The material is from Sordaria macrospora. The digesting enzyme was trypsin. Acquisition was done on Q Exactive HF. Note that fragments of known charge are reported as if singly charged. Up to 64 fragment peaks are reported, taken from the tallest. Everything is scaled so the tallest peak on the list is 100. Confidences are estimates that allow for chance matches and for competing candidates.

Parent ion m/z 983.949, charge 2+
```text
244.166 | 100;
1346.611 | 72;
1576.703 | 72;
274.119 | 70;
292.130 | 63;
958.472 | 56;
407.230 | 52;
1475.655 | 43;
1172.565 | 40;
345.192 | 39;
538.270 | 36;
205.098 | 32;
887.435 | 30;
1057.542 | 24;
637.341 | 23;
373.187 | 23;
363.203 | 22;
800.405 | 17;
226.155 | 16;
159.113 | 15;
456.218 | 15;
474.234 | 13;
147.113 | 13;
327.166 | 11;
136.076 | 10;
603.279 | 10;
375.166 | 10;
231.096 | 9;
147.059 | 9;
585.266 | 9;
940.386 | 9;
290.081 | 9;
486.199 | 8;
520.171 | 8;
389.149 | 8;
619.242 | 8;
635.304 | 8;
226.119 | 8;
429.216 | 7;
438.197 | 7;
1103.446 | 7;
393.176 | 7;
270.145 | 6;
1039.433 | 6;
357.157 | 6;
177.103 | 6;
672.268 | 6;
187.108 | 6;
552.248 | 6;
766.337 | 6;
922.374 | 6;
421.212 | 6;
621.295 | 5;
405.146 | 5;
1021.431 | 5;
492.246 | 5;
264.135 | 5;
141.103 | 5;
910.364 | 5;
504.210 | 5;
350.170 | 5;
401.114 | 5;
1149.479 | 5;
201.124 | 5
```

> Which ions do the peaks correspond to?
* 147.113 = y(1) +K
* 244.166 = y(2) +P
* 407.230 = y(3) +Y
* 538.270 = y(4) +M
* 637.341 = y(5) +V
* 800.405 = y(6) +Y
* 887.435 = y(7) +S
* 958.472 = y(8) +A
* 1057.542 = y(9) +V
* 1172.565 = y(10) +D
* 1346.611 = y(11) +C[+71.0371]
* 1475.655 = y(12) +E
* 1576.703 = y(13) +T
* 205.098 = b(2) +FG
* 292.130 = b(3) +S
* 492.246 = b(5) +VT
* 621.295 = b(6) +E
* 910.364 = b(8) +C[+71.0371]D
* 226.155 = y(2)-H2O
* 274.119 = b(3)-H2O
* 373.187 = b(4)-H2O
* 474.234 = b(5)-H2O
* 603.279 = b(6)-H2O
* 177.103 = a(2)
* 264.135 = a(3)
* 159.113 = SV-CO internal
* 187.108 = SV internal
* 201.124 = VT internal
* 231.096 = TE internal
* 290.081 = C[+71.0371]D internal
* 350.170 = SYV internal
* 389.149 = C[+71.0371]DV internal
* 405.146 = TEC[+71.0371] internal
* 421.212 = VASY internal
* 504.210 = VTEC[+71.0371] internal
* 520.171 = TEC[+71.0371]D internal
* 136.076 = imm Y

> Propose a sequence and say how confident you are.
FGSVTEC[+71.0371]DVASYVMYPK, probability 90%

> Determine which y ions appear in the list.
y1, y2, y3, y4, y5, y6, y7, y8, y9, y10, y11, y12 and y13.